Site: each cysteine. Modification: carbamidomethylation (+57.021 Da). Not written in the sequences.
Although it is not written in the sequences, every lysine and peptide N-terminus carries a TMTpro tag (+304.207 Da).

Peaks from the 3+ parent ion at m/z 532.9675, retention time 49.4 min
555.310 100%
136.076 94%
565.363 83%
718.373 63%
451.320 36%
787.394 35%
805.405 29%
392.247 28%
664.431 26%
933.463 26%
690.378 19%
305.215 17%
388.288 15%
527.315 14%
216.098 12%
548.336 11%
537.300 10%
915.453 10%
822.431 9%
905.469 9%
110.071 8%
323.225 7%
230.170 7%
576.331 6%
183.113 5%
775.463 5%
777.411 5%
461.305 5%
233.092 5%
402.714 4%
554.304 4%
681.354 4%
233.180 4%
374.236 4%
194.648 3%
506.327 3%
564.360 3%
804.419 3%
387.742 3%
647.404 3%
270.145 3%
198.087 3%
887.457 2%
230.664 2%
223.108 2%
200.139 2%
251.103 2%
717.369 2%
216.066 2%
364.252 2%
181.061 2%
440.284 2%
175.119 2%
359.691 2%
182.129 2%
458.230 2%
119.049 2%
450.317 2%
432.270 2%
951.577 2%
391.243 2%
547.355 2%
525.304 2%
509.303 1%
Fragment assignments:
ion	m/z
y1	451.320
y2	565.363
y3	664.431
b1	392.247
b2	555.310
b3	718.373
b4	805.405
b5	933.463
y2-H2O	547.355
y2-NH3	548.336
y3-NH3	647.404
y4-NH3	775.463
b2-H2O	537.300
b4-H2O	787.394
b5-H2O	915.453
a1	364.252
a2	527.315
a3	690.378
a4	777.411
a5	905.469
SQ-H2O internal	198.087
SQ internal	216.098
YS-CO internal	223.108
YS-H2O internal	233.092
YS internal	251.103
Imm-Y	136.076
tag ion	305.215
Ranking:
1) SYYSQVNK, probability 0.99
Modifications: only the fixed ones
Theoretical neutral mass: 1595.8805 Da
Explained intensity: 83%
Bonds covered: 7 of 7
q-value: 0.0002
Protein: Protein SCAI (Scai, A0A8I6GB80)
Position in protein: 162-169
Species: Rattus norvegicus
Observed mass: 1595.881 Da

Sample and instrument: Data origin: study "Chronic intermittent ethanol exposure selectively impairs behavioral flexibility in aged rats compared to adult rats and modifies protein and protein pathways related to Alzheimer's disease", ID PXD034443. organism=Rattus norvegicus. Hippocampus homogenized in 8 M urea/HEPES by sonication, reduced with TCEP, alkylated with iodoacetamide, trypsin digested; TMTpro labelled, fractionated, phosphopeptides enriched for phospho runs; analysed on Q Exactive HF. Recorded for this sample: material: hippocampus; time: young adult (8 weeks old at start); tmt mix: ethanol gavage and water gavage rats; fraction: 9. The proteins had been digested by trypsin. Data were collected on Q Exactive HF.